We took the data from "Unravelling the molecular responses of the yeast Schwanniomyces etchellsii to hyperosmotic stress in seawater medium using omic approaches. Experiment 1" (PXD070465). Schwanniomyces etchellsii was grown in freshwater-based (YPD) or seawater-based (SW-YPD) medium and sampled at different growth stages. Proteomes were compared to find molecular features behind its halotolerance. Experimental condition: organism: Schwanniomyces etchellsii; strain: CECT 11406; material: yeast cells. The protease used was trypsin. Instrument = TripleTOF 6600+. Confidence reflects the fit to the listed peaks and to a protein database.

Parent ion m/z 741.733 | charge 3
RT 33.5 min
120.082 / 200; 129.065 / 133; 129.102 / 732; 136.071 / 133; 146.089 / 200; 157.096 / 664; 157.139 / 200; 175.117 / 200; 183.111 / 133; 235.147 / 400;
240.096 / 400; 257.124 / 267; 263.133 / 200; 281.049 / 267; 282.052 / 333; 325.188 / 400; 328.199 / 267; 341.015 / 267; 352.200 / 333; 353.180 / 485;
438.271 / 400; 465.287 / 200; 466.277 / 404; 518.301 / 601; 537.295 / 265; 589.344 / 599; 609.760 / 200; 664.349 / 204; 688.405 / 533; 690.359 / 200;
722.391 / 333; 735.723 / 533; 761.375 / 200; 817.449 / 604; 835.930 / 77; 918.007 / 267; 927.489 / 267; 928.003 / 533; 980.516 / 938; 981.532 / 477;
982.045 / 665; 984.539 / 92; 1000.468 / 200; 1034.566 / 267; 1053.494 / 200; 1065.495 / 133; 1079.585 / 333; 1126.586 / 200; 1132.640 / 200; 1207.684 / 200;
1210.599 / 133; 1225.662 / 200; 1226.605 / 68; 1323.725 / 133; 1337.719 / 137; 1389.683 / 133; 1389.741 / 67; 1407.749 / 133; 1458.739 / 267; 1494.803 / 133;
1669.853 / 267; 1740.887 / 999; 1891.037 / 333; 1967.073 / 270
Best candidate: QQLIAADFEKVYEVAPVFR
Confidence: 99%
Modifications: none
Formula: C104H159N25O29
Share of listed intensity explained: 44%
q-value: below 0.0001
Residues whose order the peaks leave open: A6-E9, P16-F18
Peak identities:
120.082 / 200 = imm(F); 129.065 / 133 = n/a; 129.102 / 732 = n/a; 136.071 / 133 = n/a; 146.089 / 200 = n/a; 157.096 / 664 = n/a; 157.139 / 200 = n/a; 175.117 / 200 = y_1; 183.111 / 133 = n/a; 235.147 / 400 = n/a;
240.096 / 400 = b_2-NH3; 257.124 / 267 = b_2; 263.133 / 200 = n/a; 281.049 / 267 = n/a; 282.052 / 333 = n/a; 325.188 / 400 = n/a; 328.199 / 267 = n/a; 341.015 / 267 = n/a; 352.200 / 333 = b_3-H2O; 353.180 / 485 = b_3-NH3;
438.271 / 400 = n/a; 465.287 / 200 = n/a; 466.277 / 404 = n/a; 518.301 / 601 = y_4; 537.295 / 265 = b_5-NH3; 589.344 / 599 = y_5; 609.760 / 200 = n/a; 664.349 / 204 = n/a; 688.405 / 533 = y_6; 690.359 / 200 = n/a;
722.391 / 333 = n/a; 735.723 / 533 = p-H2O(3+); 761.375 / 200 = n/a; 817.449 / 604 = y_7; 835.930 / 77 = n/a; 918.007 / 267 = n/a; 927.489 / 267 = y_16(2+); 928.003 / 533 = n/a; 980.516 / 938 = y_8; 981.532 / 477 = n/a;
982.045 / 665 = n/a; 984.539 / 92 = n/a; 1000.468 / 200 = n/a; 1034.566 / 267 = n/a; 1053.494 / 200 = n/a; 1065.495 / 133 = n/a; 1079.585 / 333 = y_9; 1126.586 / 200 = b_10-H2O; 1132.640 / 200 = n/a; 1207.684 / 200 = y_10;
1210.599 / 133 = n/a; 1225.662 / 200 = b_11-H2O; 1226.605 / 68 = n/a; 1323.725 / 133 = n/a; 1337.719 / 137 = n/a; 1389.683 / 133 = n/a; 1389.741 / 67 = n/a; 1407.749 / 133 = n/a; 1458.739 / 267 = n/a; 1494.803 / 133 = n/a;
1669.853 / 267 = y_14; 1740.887 / 999 = y_15; 1891.037 / 333 = n/a; 1967.073 / 270 = y_17